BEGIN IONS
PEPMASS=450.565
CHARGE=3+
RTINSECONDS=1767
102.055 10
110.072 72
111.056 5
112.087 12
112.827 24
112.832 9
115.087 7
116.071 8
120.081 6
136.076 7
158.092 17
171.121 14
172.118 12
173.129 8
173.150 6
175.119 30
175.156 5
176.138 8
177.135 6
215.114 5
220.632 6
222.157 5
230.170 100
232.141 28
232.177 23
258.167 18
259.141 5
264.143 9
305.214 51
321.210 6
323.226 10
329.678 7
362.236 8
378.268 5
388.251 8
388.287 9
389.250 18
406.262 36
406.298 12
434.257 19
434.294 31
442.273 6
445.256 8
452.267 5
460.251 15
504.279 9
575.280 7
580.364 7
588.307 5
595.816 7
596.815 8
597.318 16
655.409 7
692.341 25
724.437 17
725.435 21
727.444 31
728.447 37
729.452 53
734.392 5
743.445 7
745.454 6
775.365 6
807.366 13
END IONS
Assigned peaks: y1 at 175.119; y3 at 389.250; y4 at 504.279; y6 at 692.341; y7 at 807.366; b1 at 406.262; b3^2+ at 329.678; y1-NH3 at 158.092; y2-NH3 at 259.141; a1 at 378.268; Imm-H at 110.072; Imm-R-NH3 at 112.087; intact tag at 305.214
Interpretation: [TMTpro]-THDGMDLTR
Posterior probability: 99%
Mods: a TMTpro tag on the N-terminus
Elemental formula: C49[13C]7H93N15[15N]2O19S
Theoretical neutral mass: 1348.6730 Da
Backbone bonds with an ion: 6 of 8
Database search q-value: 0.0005
Neutral mass: 1348.673 Da

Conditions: The sample derives from Arabidopsis thaliana. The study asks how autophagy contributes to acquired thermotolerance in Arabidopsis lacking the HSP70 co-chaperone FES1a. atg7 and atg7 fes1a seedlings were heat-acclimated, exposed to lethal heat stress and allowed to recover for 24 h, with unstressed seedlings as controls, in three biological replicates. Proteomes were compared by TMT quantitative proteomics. Sample details: material: seedlings; medium: MS solid medium. The enzyme used for digestion was trypsin. The instrument was Q Exactive HF, and the fragmentation method was HCD.